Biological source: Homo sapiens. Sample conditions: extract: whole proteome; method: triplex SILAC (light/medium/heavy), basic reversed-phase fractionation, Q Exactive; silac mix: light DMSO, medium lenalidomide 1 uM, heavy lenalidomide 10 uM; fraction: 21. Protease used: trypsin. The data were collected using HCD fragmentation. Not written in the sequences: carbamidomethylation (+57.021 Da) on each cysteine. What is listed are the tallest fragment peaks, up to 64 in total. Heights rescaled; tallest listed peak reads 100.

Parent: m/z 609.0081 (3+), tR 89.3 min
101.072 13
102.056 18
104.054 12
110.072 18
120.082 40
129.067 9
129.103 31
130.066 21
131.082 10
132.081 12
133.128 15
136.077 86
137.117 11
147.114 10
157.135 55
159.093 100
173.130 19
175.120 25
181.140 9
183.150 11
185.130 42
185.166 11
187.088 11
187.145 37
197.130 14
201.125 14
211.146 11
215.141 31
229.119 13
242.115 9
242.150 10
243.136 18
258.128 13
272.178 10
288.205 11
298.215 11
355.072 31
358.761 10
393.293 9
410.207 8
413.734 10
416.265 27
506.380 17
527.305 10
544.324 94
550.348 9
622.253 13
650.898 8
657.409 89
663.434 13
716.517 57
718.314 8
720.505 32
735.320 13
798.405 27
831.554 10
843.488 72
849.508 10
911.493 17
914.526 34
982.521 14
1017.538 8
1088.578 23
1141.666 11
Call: AILEEQGGLAWLQQLR (0.99)
Molecular formula: C82H133N23O24; Theoretical neutral mass: 1823.9894 Da; Intensity explained: 49%; Cleavages seen: 10 of 15; Precursor neutral mass: 1824.002 Da; Order not fixed by the main ion series: A1-I2, E4-G8
Ion assignments:
- Imm-W, 159.093
- y4, 544.324
- y5, 657.409
- y6, 843.488
- a2, 157.135
- b2, 185.130
- y7, 914.526
- LE-CO internal, 215.141
- b8, 798.405
- y3, 416.265
- y1, 175.120
- LE internal, 243.136
- Imm-E, 102.056
- b9, 911.493
- b10, 982.521
- Imm-Q, 101.072
- AW internal, 258.128
- y2, 288.205
- b3, 298.215
- y6-NH3++, 413.734
- LQ internal, 242.150